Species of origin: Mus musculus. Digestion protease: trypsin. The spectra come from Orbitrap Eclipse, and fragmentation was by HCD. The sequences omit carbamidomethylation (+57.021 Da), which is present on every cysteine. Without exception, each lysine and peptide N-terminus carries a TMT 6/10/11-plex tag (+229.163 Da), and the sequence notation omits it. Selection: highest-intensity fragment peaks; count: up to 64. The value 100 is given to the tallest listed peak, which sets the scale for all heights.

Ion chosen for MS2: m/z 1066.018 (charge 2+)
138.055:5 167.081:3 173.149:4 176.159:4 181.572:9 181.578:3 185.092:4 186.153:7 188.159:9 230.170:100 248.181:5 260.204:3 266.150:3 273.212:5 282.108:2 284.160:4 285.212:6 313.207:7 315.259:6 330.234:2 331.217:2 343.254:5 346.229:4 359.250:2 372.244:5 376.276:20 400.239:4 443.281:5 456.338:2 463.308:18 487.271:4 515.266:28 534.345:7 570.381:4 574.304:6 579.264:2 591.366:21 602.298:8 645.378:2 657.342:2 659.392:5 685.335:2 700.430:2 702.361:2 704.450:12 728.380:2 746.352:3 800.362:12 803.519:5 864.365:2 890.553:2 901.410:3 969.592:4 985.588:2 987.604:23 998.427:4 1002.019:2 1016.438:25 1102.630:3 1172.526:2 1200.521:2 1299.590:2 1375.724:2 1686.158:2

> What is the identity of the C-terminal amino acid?
It is lysine (K).

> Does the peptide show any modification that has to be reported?
Yes, the peptide bears oxidation on M1 and oxidation on M5.

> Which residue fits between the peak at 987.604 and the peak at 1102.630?
Subtraction gives 115.026, which matches the residue mass of aspartate (D) (115.027).

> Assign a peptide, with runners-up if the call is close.
M(ox)SDSM(ox)DTDPSVLGASK (99%)

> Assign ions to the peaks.
376.276: y1
463.308: y2
534.345: y3
591.366: y4
704.450: y5
803.519: y6
890.553: y7
987.604: y8
1102.630: y9
579.264: b3
359.250: y1-NH3
969.592: y8-H2O
400.239: b2-CH4SO
515.266: b3-CH4SO
602.298: b4-CH4SO
864.365: b6-CH4SO
266.150: internal PSV-H2O
284.160: internal PSV
230.170: whole tag

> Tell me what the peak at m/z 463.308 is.
At m/z 463.308 the ion is y2, which denotes the last 2 residues (SK), charge 1+.

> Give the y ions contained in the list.
y1, y2, y3, y4, y5, y6, y7, y8 and y9.

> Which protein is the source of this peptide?
Ras-related protein Rab-3B (Rab3b, Q9CZT8), residues 187 to 202.